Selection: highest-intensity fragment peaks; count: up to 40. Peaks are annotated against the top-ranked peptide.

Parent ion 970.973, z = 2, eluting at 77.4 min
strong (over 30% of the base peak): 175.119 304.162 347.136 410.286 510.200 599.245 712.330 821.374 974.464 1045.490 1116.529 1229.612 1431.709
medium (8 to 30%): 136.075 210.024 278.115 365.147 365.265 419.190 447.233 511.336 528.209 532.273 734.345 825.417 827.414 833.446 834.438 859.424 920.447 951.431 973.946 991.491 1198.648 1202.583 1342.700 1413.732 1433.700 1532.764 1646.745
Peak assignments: y(1) (175.12) | y(2) (304.16) | y(3) (419.19) | y(4) (532.27) | y(7) (859.42) | y(8) (974.46) | y(9) (1045.49) | y(10) (1116.53) | y(11) (1229.61) | y(12) (1342.70) | y(13) (1413.73) | b(2) (278.12) | b(3) (365.15) | b(4) (528.21) | b(5) (599.25) | b(6) (712.33) | b(7) (825.42) | b(3)-H2O (347.14) | b(4)-H2O (510.20) | imm. Y (136.08)
Match: (+43.01)-YASYALIAADNNVLDER (fairly high)
PTMs: carbamylation on the N-terminus
Calculated monoisotopic mass: 1939.9276 Da
Explained intensity: 66%
Bonds covered: 13 of 16
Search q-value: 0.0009
Protein's organism: Synechocystis sp.
Neutral mass: 1939.931 Da
Order not shown by the fragments: Y1-A2, N11-V13

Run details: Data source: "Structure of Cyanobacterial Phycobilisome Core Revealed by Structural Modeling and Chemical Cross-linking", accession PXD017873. Taxonomy: Synechocystis sp. PCC 6803 substr. GT-S. The digesting enzyme was trypsin. Acquisition was done on Q Exactive HF.